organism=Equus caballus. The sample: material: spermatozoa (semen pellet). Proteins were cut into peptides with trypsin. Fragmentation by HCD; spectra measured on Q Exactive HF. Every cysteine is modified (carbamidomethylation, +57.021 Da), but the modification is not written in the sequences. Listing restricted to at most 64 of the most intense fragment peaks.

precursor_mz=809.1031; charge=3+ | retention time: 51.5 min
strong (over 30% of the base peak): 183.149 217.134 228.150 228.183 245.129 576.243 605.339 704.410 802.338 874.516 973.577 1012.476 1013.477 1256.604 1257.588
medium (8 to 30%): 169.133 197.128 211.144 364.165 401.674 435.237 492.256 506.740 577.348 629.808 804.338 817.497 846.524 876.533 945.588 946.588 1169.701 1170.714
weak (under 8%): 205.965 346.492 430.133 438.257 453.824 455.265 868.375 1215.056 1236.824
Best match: [+27.9949]-AVVHGIVLGVPVPFPIPEPDGCK
Match confidence: 0.55
Alternative assignments: none of these, probability 0.45
Precursor neutral mass: 2424.287 Da
Explained peaks: 364.165 = y3 +GCK, 576.243 = y5 +PD, 802.338 = y7 +PE, 401.674 = y7^2, 1012.476 = y9 +PI, 506.740 = y9^2, 1256.604 = y11 +PF, 435.237 = b4, 492.256 = b5 +G, 605.339 = b6 +I, 704.410 = b7 +V, 817.497 = b8 +L, 874.516 = b9 +G, 973.577 = b10 +V, 1169.701 = b12 +PV, 577.348 = a6, 846.524 = a9, 945.588 = a10, 169.133 = int(VP-CO), 183.149 = int(PI-CO), 197.128 = int(VP), 211.144 = int(PI), 217.134 = int(PF-CO), 245.129 = int(PF), 455.265 = int(PFPI), 1013.477 = y9 isotope